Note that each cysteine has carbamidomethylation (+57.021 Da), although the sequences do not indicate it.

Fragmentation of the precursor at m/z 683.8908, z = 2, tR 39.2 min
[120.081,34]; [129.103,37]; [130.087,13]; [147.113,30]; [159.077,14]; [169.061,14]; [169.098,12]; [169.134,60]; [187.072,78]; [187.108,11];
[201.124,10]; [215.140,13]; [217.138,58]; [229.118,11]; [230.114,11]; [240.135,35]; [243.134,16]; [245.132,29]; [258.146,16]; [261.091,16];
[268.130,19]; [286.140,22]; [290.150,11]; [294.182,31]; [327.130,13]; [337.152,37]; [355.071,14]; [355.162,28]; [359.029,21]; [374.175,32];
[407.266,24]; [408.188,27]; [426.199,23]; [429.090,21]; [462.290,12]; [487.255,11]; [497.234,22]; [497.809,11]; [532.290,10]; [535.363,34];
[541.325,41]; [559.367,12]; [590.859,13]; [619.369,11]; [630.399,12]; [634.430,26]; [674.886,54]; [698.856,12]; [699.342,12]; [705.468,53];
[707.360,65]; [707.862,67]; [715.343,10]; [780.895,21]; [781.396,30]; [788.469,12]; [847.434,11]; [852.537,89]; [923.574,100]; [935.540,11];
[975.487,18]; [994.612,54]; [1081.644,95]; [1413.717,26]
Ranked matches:
1) EGVSAAFAVKLFK, probability 0.99
Chemical formula: C65H103N15O17; Calculated mass: 1365.7656 Da; Precursor error: +1.0 ppm; Matched intensity: 59%; Source protein: eIF5-mimic protein 2 (BZW1, Q7L1Q6); Position in protein: 179-191; Species: Homo sapiens; Measured neutral mass: 1365.767 Da
Ion assignments: F immonium = 120.081 | y1-H2O = 129.103 | y1-NH3 = 130.087 | y1 = 147.113 | a2 = 159.077 | b2-H2O = 169.061 | int(VS-H2O) = 169.098 | b2 = 187.072 | int(VS) = 187.108 | int(SAA) = 230.114 | a3 = 258.146 | b3-H2O = 268.130 | b3 = 286.140 | int(AAF) = 290.150 | y2 = 294.182 | b4-H2O = 355.162 | y3 = 407.266 | b5-H2O = 426.199 | y8(2+) = 462.290 | b6-H2O = 497.234 | y9(2+) = 497.809 | y4 = 535.363 | y10(2+) = 541.325 | y11(2+) = 590.859 | y12(2+) = 619.369 | y5 = 634.430 | p-H2O(2+) = 674.886 | y6 = 705.468 | b8-H2O = 715.343 | y7 = 852.537 | y8 = 923.574 | y9 = 994.612 | y10 = 1081.644

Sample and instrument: Sample species: Homo sapiens. Proteolysis was carried out with trypsin. The experiment used HCD for fragmentation.